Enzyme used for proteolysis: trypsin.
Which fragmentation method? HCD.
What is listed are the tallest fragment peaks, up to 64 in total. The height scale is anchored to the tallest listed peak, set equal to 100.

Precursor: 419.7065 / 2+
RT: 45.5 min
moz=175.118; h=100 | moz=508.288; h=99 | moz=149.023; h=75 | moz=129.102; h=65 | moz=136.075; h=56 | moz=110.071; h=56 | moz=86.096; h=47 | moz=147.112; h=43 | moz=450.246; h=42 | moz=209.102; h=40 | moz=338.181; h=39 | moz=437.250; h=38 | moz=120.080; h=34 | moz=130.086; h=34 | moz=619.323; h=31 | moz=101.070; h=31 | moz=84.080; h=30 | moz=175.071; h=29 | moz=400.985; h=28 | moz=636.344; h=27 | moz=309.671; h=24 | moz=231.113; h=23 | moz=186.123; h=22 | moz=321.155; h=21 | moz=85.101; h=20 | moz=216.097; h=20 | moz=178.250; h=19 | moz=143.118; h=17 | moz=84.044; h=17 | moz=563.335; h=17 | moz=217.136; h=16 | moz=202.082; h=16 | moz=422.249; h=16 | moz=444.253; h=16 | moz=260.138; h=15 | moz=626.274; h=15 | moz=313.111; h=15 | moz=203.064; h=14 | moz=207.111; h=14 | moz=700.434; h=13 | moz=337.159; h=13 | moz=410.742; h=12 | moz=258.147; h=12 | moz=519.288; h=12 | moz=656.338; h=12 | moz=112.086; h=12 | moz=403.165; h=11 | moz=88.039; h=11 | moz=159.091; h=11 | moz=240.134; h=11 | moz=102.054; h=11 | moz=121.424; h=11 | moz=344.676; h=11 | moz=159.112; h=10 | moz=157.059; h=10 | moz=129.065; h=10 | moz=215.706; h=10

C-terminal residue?
Residue: arginine (R).

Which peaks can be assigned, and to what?
imm Q-NH3	84.044
a1	88.039
imm Q	101.070
imm R-NH3	112.086
imm Y	136.075
a2	175.071
y1	175.118
b2	203.064
b3-H2O	313.111
y2-NH3	321.155
y2	338.181
y3	437.250
y4	508.288
y5-NH3	619.323
y5	636.344

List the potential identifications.
DSQAVYR
Probability correct: 95%
Also possible: none close